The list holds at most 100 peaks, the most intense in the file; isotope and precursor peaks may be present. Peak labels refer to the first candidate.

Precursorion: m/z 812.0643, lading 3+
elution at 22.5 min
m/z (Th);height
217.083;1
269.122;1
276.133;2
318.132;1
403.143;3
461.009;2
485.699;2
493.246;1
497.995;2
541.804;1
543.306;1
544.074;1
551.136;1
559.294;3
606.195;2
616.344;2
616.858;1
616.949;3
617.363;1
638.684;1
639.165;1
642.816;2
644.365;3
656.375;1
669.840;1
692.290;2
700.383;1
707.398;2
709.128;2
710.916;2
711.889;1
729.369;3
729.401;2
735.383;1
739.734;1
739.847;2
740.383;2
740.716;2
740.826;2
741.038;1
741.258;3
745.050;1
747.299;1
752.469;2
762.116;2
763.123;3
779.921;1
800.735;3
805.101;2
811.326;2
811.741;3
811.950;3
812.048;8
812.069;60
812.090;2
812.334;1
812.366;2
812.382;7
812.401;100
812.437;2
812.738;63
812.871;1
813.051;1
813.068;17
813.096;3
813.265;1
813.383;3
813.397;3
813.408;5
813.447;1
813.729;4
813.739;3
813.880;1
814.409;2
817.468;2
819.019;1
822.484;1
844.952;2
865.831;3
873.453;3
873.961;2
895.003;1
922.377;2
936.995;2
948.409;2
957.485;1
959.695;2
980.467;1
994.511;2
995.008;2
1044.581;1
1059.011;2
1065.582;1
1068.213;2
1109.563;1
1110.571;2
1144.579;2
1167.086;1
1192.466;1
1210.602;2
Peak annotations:
y6 656.375
y11^2 541.804
y15^2 779.921
y18^2 936.995
y19^2 994.511
y21^2 1109.563
y22^2 1167.086
b2 217.083
b3 318.132
y11-NH3 1065.582
precursor^3 812.069
y19^2 13C 995.008
Putative peptide: TDTEDKGEFLSEGGGVRGPRVVE, fairly high, 90%
Modified residues: none
Mass error: -2.5 ppm
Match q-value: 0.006
Neutral mass: 2433.171 Da
Residues whose order the peaks leave open: K6-E8, F9-E12, G13-R17, G18-E23

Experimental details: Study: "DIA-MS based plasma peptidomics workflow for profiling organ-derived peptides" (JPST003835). Sampled organism(s): Mus musculus. Recorded for this sample: material: liver; extract: endogenous peptide extract. These are peptides measured without any protease digest. Instrument | timsTOF HT.